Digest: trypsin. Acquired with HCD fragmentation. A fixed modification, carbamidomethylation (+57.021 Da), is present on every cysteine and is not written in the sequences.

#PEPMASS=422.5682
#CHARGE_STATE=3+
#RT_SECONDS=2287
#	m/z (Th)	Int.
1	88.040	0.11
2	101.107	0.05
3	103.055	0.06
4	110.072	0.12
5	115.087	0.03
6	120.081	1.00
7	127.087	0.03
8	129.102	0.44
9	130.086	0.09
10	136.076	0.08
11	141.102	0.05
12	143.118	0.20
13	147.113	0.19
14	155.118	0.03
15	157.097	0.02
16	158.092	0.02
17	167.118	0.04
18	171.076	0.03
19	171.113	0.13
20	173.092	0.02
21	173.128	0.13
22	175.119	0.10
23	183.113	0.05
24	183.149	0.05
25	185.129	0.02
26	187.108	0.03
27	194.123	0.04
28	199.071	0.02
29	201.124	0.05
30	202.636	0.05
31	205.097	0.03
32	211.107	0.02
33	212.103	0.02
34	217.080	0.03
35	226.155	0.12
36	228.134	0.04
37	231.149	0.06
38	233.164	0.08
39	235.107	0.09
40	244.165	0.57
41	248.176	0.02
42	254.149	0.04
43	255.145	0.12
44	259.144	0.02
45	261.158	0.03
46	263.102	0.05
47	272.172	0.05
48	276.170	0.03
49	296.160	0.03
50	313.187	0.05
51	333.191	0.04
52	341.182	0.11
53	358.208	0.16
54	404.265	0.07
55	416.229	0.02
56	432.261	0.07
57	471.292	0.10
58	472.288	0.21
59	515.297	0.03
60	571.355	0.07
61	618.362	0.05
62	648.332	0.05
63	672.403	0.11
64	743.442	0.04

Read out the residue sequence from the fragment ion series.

A neutral mass of 1264.683 Da follows from the precursor at m/z 422.5682 with charge 3+.

y fragments, read from the C-terminus, starting with one water and one proton (19.018):
y1 147.113: +128.095 = K
y2 244.165: +97.052 = P
y3 358.208: +114.043 = N
y4 471.292: +113.084 = L/I
y5 618.362: +147.070 = F
Gap from the last y ion to MH+: 647.33 = a gap of unknown composition

With a proton (1.007) as the starting point, the b ladder from the N-terminus reads:
b2 276.170: +275.163 = a gap that may be F + K (this step gives no order)
b3 333.191: +57.021 = G
b4 432.261: +99.070 = V
b6 648.332: +216.071 = a gap that may be D + T, or E + S (this step gives no order)

Partial sequence: <275.163>GV<216.071>FLNPK. Read L as L or I.

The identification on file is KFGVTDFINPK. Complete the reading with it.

275.163 Da is KF, whose residues add up to 275.163.
216.071 Da is TD, whose residues add up to 216.075.
Its calculated mass is 1264.682 Da, and the precursor gives 1264.683.

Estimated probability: 99%
Peak annotations: 147.113 y1+; 244.165 y2+; 358.208 y3+; 471.292 y4+; 618.362 y5+; 276.170 b2+; 333.191 b3+; 432.261 b4+; 648.332 b6+; 129.102 y1-H2O+; 130.086 y1-NH3+; 226.155 y2-H2O+; 341.182 y3-NH3+; 259.144 b2-NH3+; 158.092 b3-H2O++; 515.297 b5-H2O+; 101.107 a1+; 248.176 a2+; 404.265 a4+; 157.097 internal GV; 173.128 internal VT-CO; 183.113 internal VT-H2O; 199.071 internal TD-H2O; 201.124 internal VT; 205.097 internal FG; 212.103 internal NP; 217.080 internal TD; 228.134 internal IN; 233.164 internal FI-CO; 235.107 internal DF-CO; 261.158 internal FI; 263.102 internal DF; 88.040 Imm-D; 120.081 Imm-F